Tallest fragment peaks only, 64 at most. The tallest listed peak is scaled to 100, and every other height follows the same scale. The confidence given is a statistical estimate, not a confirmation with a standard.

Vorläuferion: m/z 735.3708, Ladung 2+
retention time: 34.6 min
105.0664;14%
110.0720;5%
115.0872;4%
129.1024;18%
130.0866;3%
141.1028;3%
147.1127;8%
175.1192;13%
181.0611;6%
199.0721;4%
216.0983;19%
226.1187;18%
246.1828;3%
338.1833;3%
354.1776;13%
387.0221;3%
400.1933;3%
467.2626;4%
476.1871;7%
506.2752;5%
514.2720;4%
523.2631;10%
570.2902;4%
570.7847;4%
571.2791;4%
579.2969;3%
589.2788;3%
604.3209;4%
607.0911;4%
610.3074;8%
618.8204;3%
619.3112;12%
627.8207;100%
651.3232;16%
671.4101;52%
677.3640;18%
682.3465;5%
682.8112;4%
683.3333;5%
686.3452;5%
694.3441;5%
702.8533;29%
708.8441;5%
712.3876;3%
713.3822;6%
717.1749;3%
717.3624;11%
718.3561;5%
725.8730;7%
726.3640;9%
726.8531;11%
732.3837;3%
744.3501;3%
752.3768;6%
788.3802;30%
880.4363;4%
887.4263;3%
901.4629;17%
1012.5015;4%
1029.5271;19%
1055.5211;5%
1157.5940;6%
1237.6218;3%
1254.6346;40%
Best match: SQPQQLHQGQYR (prob. 0.99)
Mods: none
Chemical formula: C62H96N22O20
Share of listed intensity explained: 56%
Backbone bonds with an ion: 9 of 11
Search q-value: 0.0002
Taxon: Homo sapiens
Neutral mass: 1468.727 Da
Residues whose order the peaks leave open: S1-Q2, G9-Q10
What each peak is: imm H 110.0720; y1 175.1192; b2-NH3 199.0721; b2 216.0983; int(QP) 226.1187; y2 338.1833; int(QPQ) 354.1776; int(PQQL) 467.2626; y4 523.2631; y9-NH3++ 570.7847; y9++ 579.2969; int(PQQLH) 604.3209; y10-NH3++ 619.3112; y10++ 627.8207; y5 651.3232; b6 682.3465; y11-NH3++ 683.3333; p-H2O++ 726.3640; p-NH3++ 726.8531; int(PQQLHQ) 732.3837; y6 788.3802; y7 901.4629; y8-NH3 1012.5015; y8 1029.5271; y10 1254.6346

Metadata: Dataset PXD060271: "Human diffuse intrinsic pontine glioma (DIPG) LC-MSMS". Sample: Homo sapiens. Enzyme: trypsin. MS instrument: Q Exactive HF | fragmentation: HCD.